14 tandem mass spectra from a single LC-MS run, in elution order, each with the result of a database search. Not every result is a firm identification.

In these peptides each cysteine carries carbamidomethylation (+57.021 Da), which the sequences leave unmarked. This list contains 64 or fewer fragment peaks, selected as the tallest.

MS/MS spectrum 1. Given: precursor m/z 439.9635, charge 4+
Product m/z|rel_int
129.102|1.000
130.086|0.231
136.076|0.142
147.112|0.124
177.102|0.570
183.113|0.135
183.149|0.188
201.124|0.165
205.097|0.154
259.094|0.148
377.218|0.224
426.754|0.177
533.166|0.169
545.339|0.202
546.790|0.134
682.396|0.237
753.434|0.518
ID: MNDDGIEEVAHRIEK isolated at M+1, probability 90%
Bond coverage: 6 of 14
Ions assigned:
* 129.102 = y1-H2O
* 130.086 = y1-NH3
* 147.112 = y1
* 259.094 = internal EE
* 377.218 = y6²⁺
* 426.754 = y7²⁺
* 533.166 = b5
* 545.339 = y4
* 546.790 = y9-H2O²⁺
* 682.396 = y5
* 753.434 = y6

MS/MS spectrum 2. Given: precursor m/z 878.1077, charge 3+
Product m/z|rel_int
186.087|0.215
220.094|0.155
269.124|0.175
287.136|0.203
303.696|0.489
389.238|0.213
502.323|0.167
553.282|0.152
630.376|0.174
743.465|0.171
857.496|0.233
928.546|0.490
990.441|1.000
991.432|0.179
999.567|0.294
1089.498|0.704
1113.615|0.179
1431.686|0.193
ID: KQTTEADTDVIDDSNAANLQILEK, probability 90%
Bond coverage: 10 of 23
Specificity: one end was not made by the enzyme
Ions assigned:
* 186.087 = internal NA
* 389.238 = y3
* 502.323 = y4
* 630.376 = y5
* 743.465 = y6
* 857.496 = y7
* 928.546 = y8
* 990.441 = b9
* 999.567 = y9
* 1089.498 = b10
* 1113.615 = y10

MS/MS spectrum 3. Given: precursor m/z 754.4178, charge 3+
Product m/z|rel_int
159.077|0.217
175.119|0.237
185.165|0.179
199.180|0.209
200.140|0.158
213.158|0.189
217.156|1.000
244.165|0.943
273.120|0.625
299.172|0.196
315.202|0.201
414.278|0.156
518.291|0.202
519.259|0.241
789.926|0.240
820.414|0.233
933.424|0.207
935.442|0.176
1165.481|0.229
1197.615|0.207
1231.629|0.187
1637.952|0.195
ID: SANIALIHYTDGVKSYIVAPK isolated at M+1, probability 90%
Bond coverage: 5 of 20
Ions assigned:
* 159.077 = b2
* 244.165 = y2
* 273.120 = b3
* 299.172 = internal ANI
* 315.202 = y3
* 414.278 = y4

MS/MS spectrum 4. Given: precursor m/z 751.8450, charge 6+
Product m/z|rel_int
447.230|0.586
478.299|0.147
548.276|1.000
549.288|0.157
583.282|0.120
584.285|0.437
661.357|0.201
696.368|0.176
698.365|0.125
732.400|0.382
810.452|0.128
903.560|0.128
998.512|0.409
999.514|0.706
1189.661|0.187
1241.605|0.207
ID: VHYYHADSGELQVNRFEADKDGNWYYLDSN(deam)GEALTGSQR, probability 20% / VHYYHADSGELQVNRFEADKDGNWYYLDSNGEALTGSQR isolated at M+1, probability 15% / VHYYHADSGELQVNRFEADKDGN(deam)WYYLDSNGEALTGSQR, probability 10% / VHYYHADSGELQVN(deam)RFEADKDGNWYYLDSNGEALTGSQR, probability 10%
The extra dalton could be deamidation or an isotope peak.
Ions assigned, taking the likeliest candidate:
* 447.230 = y4
* 548.276 = y5
* 661.357 = y6
* 732.400 = y7

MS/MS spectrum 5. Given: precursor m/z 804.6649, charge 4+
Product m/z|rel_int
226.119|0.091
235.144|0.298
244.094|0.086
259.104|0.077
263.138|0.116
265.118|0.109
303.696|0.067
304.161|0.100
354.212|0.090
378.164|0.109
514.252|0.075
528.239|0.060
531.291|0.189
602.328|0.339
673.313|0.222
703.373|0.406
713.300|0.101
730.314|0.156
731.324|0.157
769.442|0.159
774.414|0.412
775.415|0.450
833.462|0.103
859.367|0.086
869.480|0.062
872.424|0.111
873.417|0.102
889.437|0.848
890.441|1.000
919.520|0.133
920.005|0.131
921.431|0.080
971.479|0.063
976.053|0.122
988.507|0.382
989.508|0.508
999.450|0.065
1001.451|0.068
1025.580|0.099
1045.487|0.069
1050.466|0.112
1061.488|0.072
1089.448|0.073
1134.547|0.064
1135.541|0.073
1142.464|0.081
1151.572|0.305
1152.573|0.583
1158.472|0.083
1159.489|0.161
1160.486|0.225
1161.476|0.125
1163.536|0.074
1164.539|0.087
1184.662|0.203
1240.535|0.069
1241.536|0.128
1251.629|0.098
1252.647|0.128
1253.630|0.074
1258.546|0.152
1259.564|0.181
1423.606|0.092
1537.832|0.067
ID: no peptide assigned

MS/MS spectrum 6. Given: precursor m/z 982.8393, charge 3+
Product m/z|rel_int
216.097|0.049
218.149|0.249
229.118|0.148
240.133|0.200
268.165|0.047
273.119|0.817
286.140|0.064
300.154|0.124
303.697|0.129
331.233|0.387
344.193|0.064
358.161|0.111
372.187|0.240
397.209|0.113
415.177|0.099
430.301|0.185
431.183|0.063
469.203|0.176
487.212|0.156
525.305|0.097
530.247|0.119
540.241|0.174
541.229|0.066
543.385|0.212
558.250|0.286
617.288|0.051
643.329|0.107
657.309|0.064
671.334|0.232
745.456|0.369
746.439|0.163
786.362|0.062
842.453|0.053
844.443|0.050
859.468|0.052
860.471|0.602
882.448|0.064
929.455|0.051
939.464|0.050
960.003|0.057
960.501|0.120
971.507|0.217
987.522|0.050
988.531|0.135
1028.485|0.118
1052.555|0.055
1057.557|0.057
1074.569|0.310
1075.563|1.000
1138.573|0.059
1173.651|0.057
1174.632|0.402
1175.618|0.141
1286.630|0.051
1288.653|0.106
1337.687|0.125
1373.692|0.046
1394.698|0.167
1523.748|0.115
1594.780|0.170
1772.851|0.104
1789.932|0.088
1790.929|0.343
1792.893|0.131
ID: SGQVDAIDLEKPVAEGYVSQN(deam)SDLVLAK, probability 95%
Bond coverage: 21 of 27
Ions assigned:
* 216.097 = internal SQ
* 218.149 = y2
* 229.118 = internal ID
* 268.165 = internal PVA
* 273.119 = b3
* 286.140 = internal VDA
* 300.154 = internal DAI
* 331.233 = y3
* 344.193 = a4
* 358.161 = internal DLE
* 372.187 = b4
* 397.209 = internal PVAE
* 430.301 = y4
* 469.203 = b5-H2O
* 487.212 = b5
* 540.241 = b6-H2O
* 541.229 = b6-NH3
* 543.385 = y5
* 558.250 = b6
* 617.288 = internal PVAEGY
* 671.334 = b7
* 745.456 = y7
* 786.362 = b8
* 842.453 = y8-H2O
* 860.471 = y8
* 960.003 = y18²⁺
* 960.501 = y18²⁺ isotope
* 971.507 = y9-NH3
* 988.531 = y9
* 1028.485 = b10
* 1057.557 = y10-H2O
* 1075.563 = y10
* 1138.573 = y21²⁺
* 1174.632 = y11
* 1337.687 = y12
* 1394.698 = y13
* 1523.748 = y14
* 1594.780 = y15
* 1772.851 = b17
* 1790.929 = y17

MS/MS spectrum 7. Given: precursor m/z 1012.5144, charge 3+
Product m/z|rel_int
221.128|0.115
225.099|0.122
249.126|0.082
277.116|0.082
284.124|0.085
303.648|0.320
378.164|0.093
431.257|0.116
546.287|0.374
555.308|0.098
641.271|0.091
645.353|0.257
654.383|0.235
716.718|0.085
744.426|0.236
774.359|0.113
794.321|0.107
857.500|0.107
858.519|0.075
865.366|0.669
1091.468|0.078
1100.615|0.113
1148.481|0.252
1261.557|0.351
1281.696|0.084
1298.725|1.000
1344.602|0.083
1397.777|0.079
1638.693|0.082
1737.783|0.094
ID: SHPDEVEAPEGITFEVPTATAIVVN(deam)GINK, probability 95%
Bond coverage: 14 of 28
Ions assigned:
* 225.099 = b2
* 277.116 = internal FE
* 284.124 = internal PEG
* 378.164 = internal TFE
* 431.257 = y4
* 546.287 = y5
* 555.308 = internal PTATAI
* 641.271 = internal PDEVEA
* 645.353 = y6
* 744.426 = y7
* 794.321 = b7
* 857.500 = y8
* 865.366 = b8
* 1091.468 = b10
* 1100.615 = y11
* 1148.481 = b11
* 1261.557 = b12
* 1281.696 = y13-NH3
* 1298.725 = y13
* 1344.602 = b13-H2O
* 1397.777 = y14
* 1638.693 = b15
* 1737.783 = b16

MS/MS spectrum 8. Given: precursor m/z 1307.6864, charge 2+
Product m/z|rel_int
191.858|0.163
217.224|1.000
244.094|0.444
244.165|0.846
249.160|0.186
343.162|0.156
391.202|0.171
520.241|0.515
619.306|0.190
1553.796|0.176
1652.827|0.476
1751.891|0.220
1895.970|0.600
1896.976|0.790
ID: YLNEVVPALTEKFNYTSVMAVPK isolated at M+1, probability 55%
Ions assigned:
* 244.094 = internal NE
* 244.165 = y2
* 249.160 = a2
* 343.162 = internal NEV
* 391.202 = b3
* 520.241 = b4
* 619.306 = b5
* 1895.970 = y17
* 1896.976 = y17 isotope

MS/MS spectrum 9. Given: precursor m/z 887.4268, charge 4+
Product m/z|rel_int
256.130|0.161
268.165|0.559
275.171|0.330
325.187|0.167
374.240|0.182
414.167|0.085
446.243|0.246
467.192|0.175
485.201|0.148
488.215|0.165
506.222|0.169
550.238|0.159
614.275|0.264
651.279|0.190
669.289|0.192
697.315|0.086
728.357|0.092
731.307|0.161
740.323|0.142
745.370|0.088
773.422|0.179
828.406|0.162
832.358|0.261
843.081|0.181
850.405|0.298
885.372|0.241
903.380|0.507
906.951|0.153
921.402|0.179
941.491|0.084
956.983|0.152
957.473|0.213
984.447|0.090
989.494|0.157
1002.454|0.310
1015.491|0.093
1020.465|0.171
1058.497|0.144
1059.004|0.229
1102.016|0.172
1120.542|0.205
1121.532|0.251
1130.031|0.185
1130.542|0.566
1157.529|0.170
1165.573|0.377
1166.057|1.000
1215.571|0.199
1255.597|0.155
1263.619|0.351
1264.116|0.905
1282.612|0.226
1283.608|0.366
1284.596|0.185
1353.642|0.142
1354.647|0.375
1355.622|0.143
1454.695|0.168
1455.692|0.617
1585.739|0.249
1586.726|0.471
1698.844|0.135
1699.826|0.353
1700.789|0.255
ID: TATYSYYAVPVAGSSDTLLMTAYMTN(deam)RNEVAGK, probability 85% / TATYSYYAVPVAGSSDTLLMTAYMTNRN(deam)EVAGK, probability 10%
The site of the modification is ambiguous.
Bond coverage: 20 of 32
Ions assigned, taking the likeliest candidate:
* 256.130 = b3-H2O
* 268.165 = internal AVP
* 275.171 = y3
* 325.187 = internal PVAG
* 374.240 = y4
* 414.167 = internal YSY
* 485.201 = internal SYYA
* 506.222 = b5-H2O
* 669.289 = b6-H2O
* 728.357 = y13²⁺
* 773.422 = y7
* 832.358 = b7-H2O
* 843.081 = y24³⁺
* 850.405 = y15²⁺
* 903.380 = b8-H2O
* 906.951 = y16²⁺
* 921.402 = b8
* 957.473 = y17²⁺
* 989.494 = y9
* 1002.454 = b9-H2O
* 1020.465 = b9
* 1058.497 = y19²⁺
* 1059.004 = y19²⁺ isotope
* 1102.016 = y20²⁺
* 1120.542 = y10
* 1121.532 = y21-H2O²⁺
* 1130.542 = y21²⁺
* 1157.529 = y22-NH3²⁺
* 1166.057 = y22²⁺
* 1215.571 = y23²⁺
* 1255.597 = y24-NH3²⁺
* 1264.116 = y24²⁺
* 1283.608 = y11
* 1354.647 = y12
* 1455.692 = y13
* 1586.726 = y14
* 1699.826 = y15
* 1700.789 = b32²⁺

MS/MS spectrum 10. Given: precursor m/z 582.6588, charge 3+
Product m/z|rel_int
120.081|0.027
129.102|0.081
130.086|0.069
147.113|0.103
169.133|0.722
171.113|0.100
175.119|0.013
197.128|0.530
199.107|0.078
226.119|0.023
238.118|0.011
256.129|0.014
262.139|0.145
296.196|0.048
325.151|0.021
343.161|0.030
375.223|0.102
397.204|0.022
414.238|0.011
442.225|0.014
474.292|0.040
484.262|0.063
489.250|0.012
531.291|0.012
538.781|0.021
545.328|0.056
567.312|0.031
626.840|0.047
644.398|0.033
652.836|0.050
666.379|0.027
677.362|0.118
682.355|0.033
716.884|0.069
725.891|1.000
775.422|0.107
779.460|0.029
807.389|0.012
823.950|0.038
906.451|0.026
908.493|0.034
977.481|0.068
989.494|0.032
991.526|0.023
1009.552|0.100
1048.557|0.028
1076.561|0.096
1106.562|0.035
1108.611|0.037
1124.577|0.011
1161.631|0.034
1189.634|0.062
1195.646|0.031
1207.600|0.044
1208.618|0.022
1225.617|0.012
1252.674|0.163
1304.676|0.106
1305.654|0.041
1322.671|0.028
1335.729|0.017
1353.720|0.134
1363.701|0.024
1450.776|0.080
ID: VPVPTGSVTELVAVLDK with a sodium ion in place of a proton (+21.982 Da); the site is not settled, probability 90%
Ions assigned:
* 129.102 = y1-H2O
* 130.086 = y1-NH3
* 147.113 = y1
* 169.133 = a2
* 171.113 = internal VA
* 197.128 = b2
* 199.107 = internal PT
* 238.118 = internal PTG-H2O
* 256.129 = internal PTG
* 262.139 = y2
* 296.196 = b3
* 343.161 = internal PTGS
* 375.223 = y3
* 474.292 = y4
* 484.262 = y14³⁺
* 545.328 = y5
* 626.840 = y12²⁺
* 644.398 = y6
* 677.362 = y13²⁺
* 716.884 = y14-H2O²⁺
* 725.891 = y14²⁺
* 775.422 = y15²⁺
* 823.950 = y16²⁺
* 989.494 = b10
* 1009.552 = y9
* 1108.611 = y10
* 1195.646 = y11
* 1252.674 = y12
* 1353.720 = y13
* 1450.776 = y14

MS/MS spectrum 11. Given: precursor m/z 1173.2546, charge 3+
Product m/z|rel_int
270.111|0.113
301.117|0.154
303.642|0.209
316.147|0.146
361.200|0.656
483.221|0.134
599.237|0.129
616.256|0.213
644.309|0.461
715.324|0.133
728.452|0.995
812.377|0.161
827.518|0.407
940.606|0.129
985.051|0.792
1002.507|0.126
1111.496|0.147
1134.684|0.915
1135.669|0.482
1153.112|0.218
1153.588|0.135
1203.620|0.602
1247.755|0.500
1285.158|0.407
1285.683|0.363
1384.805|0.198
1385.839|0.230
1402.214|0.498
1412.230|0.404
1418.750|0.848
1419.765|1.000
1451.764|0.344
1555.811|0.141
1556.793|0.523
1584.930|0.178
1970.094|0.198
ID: SLDDGQVSFYTGYDPTADSLHLGHLVPILVMR isolated at M+1, probability 90%
Bond coverage: 12 of 31
Ions assigned:
* 316.147 = b3
* 599.237 = b6-NH3
* 616.256 = b6
* 715.324 = b7
* 728.452 = y6
* 827.518 = y7
* 940.606 = y8
* 985.051 = y18²⁺
* 1134.684 = y10
* 1247.755 = y11
* 1384.805 = y12
* 1556.793 = b29²⁺
* 1584.930 = y14

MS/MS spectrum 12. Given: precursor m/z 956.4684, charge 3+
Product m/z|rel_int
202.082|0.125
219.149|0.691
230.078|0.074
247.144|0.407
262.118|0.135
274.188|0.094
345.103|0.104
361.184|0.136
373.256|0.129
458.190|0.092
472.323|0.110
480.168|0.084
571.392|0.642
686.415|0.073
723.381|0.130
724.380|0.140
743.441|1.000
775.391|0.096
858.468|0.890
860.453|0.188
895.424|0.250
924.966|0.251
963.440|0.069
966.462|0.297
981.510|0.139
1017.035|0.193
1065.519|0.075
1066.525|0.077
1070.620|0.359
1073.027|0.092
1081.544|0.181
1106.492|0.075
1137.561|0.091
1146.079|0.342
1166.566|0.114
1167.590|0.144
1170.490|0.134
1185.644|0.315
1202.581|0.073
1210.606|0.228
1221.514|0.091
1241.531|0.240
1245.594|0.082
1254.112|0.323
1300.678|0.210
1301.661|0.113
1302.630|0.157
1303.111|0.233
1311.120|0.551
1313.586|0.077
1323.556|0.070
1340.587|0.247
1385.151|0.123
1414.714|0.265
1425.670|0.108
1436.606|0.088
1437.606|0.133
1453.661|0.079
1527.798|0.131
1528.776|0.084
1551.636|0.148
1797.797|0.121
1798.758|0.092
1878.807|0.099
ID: VFNSEEEAIEAVLNDDIVDGDVVVVR plus a sodium ion in place of a proton (+21.982 Da), site not determined, probability 90%
Ions assigned:
* 202.082 = internal NS
* 219.149 = a2
* 230.078 = internal ND
* 247.144 = b2
* 262.118 = internal FN
* 274.188 = y2
* 345.103 = internal NDD
* 361.184 = b3
* 373.256 = y3
* 458.190 = internal LNDD
* 472.323 = y4
* 571.392 = y5
* 686.415 = y6
* 743.441 = y7
* 858.468 = y8
* 924.966 = y17²⁺
* 981.510 = y18²⁺
* 1017.035 = y19²⁺
* 1070.620 = y10
* 1073.027 = y20-NH3²⁺
* 1081.544 = y20²⁺
* 1137.561 = y21-NH3²⁺
* 1146.079 = y21²⁺
* 1170.490 = b10
* 1185.644 = y11
* 1210.606 = y22²⁺
* 1241.531 = b11
* 1245.594 = y23-NH3²⁺
* 1254.112 = y23²⁺
* 1300.678 = y12
* 1302.630 = y24-NH3²⁺
* 1311.120 = y24²⁺
* 1323.556 = b12-NH3
* 1340.587 = b12
* 1414.714 = y13
* 1453.661 = b13
* 1527.798 = y14
* 1797.797 = b16

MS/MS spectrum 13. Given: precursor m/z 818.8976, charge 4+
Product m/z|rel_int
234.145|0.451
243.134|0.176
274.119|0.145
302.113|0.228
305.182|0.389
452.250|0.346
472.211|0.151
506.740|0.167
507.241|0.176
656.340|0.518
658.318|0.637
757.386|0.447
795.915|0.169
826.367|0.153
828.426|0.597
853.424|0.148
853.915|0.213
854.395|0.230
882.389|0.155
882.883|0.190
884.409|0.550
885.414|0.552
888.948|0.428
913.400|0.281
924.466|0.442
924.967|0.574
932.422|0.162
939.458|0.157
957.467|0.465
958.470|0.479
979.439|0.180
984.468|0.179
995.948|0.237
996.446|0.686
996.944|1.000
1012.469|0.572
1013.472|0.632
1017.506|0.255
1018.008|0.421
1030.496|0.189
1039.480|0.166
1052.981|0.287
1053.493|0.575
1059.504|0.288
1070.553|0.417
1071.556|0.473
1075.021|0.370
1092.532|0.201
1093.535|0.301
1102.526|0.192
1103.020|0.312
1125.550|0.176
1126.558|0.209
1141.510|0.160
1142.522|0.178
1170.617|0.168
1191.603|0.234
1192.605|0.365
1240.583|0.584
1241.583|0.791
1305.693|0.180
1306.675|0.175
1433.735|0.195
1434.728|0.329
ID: VSAERDPEQIDWAADGVEIVLEATGFFASK + a sodium ion in place of a proton (+21.982 Da) (site open), probability 90%
Ions assigned:
* 234.145 = y2
* 305.182 = y3
* 452.250 = y4
* 506.740 = b9²⁺
* 507.241 = b9²⁺ isotope
* 656.340 = y6
* 658.318 = b6
* 757.386 = y7
* 828.426 = y8
* 884.409 = b8
* 885.414 = b8 isotope
* 939.458 = y9-H2O
* 957.467 = y9
* 958.470 = y9 isotope
* 984.468 = a9
* 995.948 = b18²⁺
* 1012.469 = b9
* 1013.472 = b9 isotope
* 1070.553 = y10
* 1071.556 = y10 isotope
* 1125.550 = b10
* 1126.558 = b10 isotope
* 1240.583 = b11
* 1241.583 = b11 isotope
* 1433.735 = y13
* 1434.728 = y13 isotope

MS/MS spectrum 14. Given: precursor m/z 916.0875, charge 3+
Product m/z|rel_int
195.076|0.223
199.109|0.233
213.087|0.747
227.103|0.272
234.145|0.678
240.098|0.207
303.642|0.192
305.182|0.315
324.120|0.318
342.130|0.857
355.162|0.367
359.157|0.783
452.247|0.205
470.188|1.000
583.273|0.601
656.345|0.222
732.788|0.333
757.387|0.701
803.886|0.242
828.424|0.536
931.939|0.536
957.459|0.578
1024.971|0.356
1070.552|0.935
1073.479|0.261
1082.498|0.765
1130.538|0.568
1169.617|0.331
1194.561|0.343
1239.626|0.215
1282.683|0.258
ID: DPEQIDWAADGVEIVLEATGFFASK + a calcium ion in place of two protons (+37.947 Da) (site open), probability 90%
Ions assigned:
* 195.076 = b2-H2O
* 199.109 = internal PE-CO
* 213.087 = b2
* 227.103 = internal PE
* 234.145 = y2
* 305.182 = y3
* 324.120 = b3-H2O
* 342.130 = b3
* 355.162 = internal PEQ
* 359.157 = internal EATG
* 452.247 = y4
* 470.188 = b4
* 583.273 = b5
* 656.345 = y6
* 757.387 = y7
* 828.424 = y8
* 931.939 = y18²⁺
* 957.459 = y9
* 1070.552 = y10
* 1082.498 = y20²⁺
* 1130.538 = y21-NH3²⁺
* 1169.617 = y11
* 1194.561 = y22-NH3²⁺

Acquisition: The sample was taken from Streptococcus mutans serotype C. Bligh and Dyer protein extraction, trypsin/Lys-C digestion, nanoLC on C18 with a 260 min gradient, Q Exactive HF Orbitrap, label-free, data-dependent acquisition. Recorded for this sample: material: cytoplasmic membrane; medium: Terleckyj defined medium; genotype: sfp deletion. Peptides were generated by digestion with trypsin. MS used: Q Exactive HF.